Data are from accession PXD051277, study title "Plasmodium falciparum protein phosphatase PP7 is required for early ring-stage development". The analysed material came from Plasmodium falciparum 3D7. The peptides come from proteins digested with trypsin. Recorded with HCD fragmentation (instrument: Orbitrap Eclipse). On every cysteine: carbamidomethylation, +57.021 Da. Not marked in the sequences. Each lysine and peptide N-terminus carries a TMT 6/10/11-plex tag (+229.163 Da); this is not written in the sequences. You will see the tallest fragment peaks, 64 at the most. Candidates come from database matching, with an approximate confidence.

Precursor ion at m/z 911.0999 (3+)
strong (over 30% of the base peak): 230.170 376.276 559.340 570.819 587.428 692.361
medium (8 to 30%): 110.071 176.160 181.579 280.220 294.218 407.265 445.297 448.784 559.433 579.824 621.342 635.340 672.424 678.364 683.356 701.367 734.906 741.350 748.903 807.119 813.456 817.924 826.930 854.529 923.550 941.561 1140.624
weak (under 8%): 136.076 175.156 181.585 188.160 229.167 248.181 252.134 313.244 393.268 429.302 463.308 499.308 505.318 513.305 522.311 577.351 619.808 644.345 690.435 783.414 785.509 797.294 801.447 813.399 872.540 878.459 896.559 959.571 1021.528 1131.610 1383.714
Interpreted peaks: -
ID: no reliable match